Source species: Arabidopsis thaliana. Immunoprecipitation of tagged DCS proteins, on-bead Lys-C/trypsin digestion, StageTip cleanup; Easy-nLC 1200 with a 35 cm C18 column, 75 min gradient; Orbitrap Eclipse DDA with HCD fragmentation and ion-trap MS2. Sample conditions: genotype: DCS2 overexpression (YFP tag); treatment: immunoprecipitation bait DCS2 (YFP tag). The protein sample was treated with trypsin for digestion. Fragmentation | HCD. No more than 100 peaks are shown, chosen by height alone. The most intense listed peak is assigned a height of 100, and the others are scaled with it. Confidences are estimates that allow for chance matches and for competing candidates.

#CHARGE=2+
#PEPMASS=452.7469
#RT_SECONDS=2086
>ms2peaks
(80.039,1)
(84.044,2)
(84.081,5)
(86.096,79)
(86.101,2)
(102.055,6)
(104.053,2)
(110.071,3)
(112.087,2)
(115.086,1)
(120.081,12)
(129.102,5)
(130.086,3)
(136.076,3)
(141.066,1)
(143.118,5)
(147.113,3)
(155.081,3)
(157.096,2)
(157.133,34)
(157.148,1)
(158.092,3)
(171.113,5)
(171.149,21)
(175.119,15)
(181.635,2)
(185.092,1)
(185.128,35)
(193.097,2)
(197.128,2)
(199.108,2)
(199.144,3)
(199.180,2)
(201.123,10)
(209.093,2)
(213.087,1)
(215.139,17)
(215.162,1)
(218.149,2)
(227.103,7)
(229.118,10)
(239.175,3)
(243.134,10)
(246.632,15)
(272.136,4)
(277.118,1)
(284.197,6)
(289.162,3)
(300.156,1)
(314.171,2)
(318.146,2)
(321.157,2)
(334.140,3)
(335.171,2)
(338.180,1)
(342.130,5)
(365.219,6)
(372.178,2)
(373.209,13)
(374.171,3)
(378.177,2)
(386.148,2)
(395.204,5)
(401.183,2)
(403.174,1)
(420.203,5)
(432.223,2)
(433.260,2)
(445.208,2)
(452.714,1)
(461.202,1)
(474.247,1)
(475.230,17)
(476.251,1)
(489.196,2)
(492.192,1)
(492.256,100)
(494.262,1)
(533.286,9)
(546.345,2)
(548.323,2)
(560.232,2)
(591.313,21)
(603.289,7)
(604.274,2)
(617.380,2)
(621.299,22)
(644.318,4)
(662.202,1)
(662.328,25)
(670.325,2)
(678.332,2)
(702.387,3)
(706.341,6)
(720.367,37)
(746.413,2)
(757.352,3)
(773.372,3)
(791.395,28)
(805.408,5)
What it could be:
#1 LAVEPGYR, 99%
Mods: none | Elemental formula: C41H65N11O12 | Theoretical neutral mass: 903.4814 Da | Intensity explained: 60% | Precursor neutral mass: 903.479 Da
Peak annotations: y1 175.119, y2 338.180, y3 395.204, y4 492.256, y4 2+ 246.632, y5 621.299, y6 720.367, b2 185.128, b3 284.197, y1-NH3 158.092, y2-NH3 321.157, y3-NH3 378.177, y4-H2O 474.247, y4-NH3 475.230, y5-H2O 603.289, y5-NH3 604.274, a2 157.133, int. AV-CO 143.118, int. PG 155.081, int. AV 171.113, int. EP-CO 199.108, int. VE-CO 201.123, int. EP-H2O 209.093, int. EP 227.103, int. VE 229.118, int. AVE 300.156, int. PGY 318.146, Imm-E-H2O 84.044, Imm-L/I 86.096, Imm-E 102.055, Imm-R-NH3 112.087, Imm-Y 136.076